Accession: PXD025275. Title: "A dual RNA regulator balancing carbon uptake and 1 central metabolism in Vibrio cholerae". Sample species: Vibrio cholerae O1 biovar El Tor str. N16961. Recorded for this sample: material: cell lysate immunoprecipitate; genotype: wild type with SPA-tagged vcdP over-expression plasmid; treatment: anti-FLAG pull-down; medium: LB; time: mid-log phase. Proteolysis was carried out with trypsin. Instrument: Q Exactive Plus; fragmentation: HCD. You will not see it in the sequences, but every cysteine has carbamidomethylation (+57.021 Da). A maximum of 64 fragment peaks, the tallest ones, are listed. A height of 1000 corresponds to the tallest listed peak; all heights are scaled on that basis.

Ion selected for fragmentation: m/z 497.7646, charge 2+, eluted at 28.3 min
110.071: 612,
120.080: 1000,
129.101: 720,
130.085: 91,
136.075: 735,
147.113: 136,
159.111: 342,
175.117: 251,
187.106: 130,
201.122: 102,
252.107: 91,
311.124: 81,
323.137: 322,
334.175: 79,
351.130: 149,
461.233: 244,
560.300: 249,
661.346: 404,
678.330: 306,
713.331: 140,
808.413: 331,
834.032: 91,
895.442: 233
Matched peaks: 120.080 -> imm. F, 129.101 -> y1-H2O, 130.085 -> y1-NH3, 147.113 -> y1, 159.111 -> a2, 187.106 -> b2, 201.122 -> internal TV, 334.175 -> b3, 461.233 -> y4, 560.300 -> y5, 661.346 -> y6, 808.413 -> y7, 895.442 -> y8
Likeliest peptide: VSFTVEQGK
ID confidence: 99%
Modified residues: none; Mass error: +1.5 ppm; Intensity explained: 59%; Bond coverage: 6 of 8; From protein: Cold shock-like protein CspA (cspA, Q9KN00); Protein positions: 51-59; Species: Vibrio cholerae; Residues whose order the peaks leave open: E6-G8